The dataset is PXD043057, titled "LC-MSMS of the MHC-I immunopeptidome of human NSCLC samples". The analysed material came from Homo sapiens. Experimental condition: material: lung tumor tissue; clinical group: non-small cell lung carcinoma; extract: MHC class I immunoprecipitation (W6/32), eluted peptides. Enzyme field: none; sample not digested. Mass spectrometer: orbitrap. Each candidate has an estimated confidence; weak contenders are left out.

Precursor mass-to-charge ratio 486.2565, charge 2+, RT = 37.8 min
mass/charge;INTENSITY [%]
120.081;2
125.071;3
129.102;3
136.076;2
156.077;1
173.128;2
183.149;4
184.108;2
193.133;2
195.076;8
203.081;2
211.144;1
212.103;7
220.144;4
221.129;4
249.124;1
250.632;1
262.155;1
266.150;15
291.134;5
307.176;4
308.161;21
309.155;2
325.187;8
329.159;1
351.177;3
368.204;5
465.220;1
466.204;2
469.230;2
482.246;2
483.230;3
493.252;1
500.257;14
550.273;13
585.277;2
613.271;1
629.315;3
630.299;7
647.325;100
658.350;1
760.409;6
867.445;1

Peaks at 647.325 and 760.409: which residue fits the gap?
gap=113.084; residue=leucine or isoleucine (L/I); residue mass=113.084

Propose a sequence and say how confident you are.
NPLPGGRNF
How sure: 99%

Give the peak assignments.
120.081 immonium F, 183.149 int PL-CO, 184.108 a2, 195.076 b2-NH3, 211.144 int PL, 212.103 b2, 307.176 b3-H2O, 308.161 b3-NH3, 325.187 b3, 368.204 int PGGR, 482.246 int PGGRN, 493.252 y4, 550.273 y5, 630.299 y6-NH3, 647.325 y6, 760.409 y7

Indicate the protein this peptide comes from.
Cell cycle and apoptosis regulator protein 2 (CCAR2, Q8N163), residues 10 to 18.

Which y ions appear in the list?
y4, y5, y6 and y7.

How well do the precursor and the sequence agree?
Against the calculated m/z of 486.2565, the error is 0.0 ppm.